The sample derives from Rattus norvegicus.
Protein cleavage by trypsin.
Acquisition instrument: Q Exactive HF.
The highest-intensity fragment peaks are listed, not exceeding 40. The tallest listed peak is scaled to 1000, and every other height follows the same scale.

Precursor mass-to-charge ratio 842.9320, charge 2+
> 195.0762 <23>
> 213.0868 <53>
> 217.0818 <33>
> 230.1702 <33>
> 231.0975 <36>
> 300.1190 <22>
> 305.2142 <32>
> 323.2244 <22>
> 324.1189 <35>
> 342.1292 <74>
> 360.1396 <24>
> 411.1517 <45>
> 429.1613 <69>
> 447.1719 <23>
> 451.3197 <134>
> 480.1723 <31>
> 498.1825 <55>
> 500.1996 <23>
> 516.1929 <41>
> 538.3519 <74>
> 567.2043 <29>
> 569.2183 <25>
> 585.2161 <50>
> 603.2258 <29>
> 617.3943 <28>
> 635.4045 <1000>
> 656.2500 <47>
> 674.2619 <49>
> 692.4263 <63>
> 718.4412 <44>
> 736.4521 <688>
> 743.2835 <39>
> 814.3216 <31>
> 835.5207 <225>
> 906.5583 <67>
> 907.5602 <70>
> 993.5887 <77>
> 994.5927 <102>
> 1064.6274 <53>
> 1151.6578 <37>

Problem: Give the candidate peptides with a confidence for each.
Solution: ETESSSASAVTPSK(+304.21) (confidence 0.99)

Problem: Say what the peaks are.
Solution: b(2)-H2O (213.0868), internal ES (217.0818), b(2) (231.0975), intact tag (305.2142), b(3)-H2O (342.1292), b(3) (360.1396), b(4)-H2O (429.1613), b(4) (447.1719), y(1) (451.3197), b(5)-H2O (516.1929), y(2) (538.3519), b(6)-H2O (603.2258), y(3)-H2O (617.3943), y(3) (635.4045), b(7)-H2O (674.2619), y(4)-H2O (718.4412), y(4) (736.4521), y(5) (835.5207), y(6) (906.5583), y(6) iso1 (907.5602), y(7) (993.5887), y(8) (1064.6274), y(9) (1151.6578)

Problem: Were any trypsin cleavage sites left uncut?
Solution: Missed sites: 0.